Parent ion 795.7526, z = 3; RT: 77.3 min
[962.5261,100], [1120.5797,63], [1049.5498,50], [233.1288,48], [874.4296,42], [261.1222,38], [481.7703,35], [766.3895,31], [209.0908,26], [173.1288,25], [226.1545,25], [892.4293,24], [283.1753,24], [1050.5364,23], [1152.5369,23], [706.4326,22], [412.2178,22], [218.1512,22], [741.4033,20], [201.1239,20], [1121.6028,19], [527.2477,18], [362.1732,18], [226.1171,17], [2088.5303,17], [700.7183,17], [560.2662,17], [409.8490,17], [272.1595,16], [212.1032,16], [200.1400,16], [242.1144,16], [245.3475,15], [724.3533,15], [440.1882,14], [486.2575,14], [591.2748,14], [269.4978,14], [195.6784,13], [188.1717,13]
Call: M[Oxidation]ITQTSLTPYIASPVSAYQVAK, probability 0.90
PTMs: oxidation on M1
Elemental formula: C107H173N25O34S
Monoisotopic mass: 2384.2297 Da
Precursor error: +2.6 ppm
Share of listed intensity explained: 54%
Backbone bonds with an ion: 10 of 21
Fragment annotation: [(962.5261, "y9"), (1120.5797, "y11"), (1049.5498, "y10"), (233.1288, "a2"), (874.4296, "b8-H2O"), (261.1222, "b2"), (481.7703, "y9++"), (766.3895, "y7"), (892.4293, "b8"), (1152.5369, "b10"), (218.1512, "y2"), (201.1239, "y2-NH3"), (362.1732, "b3"), (272.1595, "internal-IAS"), (591.2748, "b5")]

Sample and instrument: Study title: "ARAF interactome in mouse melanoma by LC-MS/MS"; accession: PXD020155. Biological source: Mus musculus. Conditions of this sample: strain: NRAS-mutated mouse melanoma cells; material: cultured melanoma cells; medium: HAM F-12 with 10% fetal bovine serum; extract: anti-ARAF immunoprecipitation, on-bead tryptic digest. Proteolysis: trypsin. Precursors were fragmented using HCD; instrument: Q Exactive HF-X.